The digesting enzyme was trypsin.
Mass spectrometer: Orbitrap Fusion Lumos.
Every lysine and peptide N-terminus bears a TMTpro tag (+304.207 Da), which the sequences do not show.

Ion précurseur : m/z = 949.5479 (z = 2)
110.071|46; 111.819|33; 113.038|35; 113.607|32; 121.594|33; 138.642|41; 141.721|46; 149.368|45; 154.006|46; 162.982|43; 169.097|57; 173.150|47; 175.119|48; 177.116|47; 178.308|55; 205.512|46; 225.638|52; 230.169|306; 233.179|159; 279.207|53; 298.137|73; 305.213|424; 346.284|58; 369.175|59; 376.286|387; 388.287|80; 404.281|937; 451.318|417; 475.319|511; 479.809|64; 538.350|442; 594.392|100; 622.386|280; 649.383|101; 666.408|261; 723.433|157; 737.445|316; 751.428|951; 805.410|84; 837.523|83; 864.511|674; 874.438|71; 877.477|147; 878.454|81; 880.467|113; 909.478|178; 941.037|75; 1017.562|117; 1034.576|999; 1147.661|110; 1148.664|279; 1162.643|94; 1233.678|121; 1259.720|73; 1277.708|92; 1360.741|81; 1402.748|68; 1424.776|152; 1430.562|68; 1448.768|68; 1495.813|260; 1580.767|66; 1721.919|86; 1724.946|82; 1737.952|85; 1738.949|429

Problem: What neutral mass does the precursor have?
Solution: It is 1897.081 Da, since (m/z − 1.00728) × 2 gives that value.

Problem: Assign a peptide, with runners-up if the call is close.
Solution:
  VAFELPAEAQSK (very strong)

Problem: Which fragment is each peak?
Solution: 169.097 -> internal PA, 298.137 -> internal PAE, 305.213 -> cleaved tag, 369.175 -> internal PAEA, 376.286 -> a1, 404.281 -> b1, 451.318 -> y1, 475.319 -> b2, 538.350 -> y2, 594.392 -> a3, 622.386 -> b3, 649.383 -> y3-NH3, 666.408 -> y3, 723.433 -> a4, 737.445 -> y4, 751.428 -> b4, 864.511 -> b5, 941.037 -> parent-NH3++, 1034.576 -> y7, 1147.661 -> y8, 1360.741 -> b10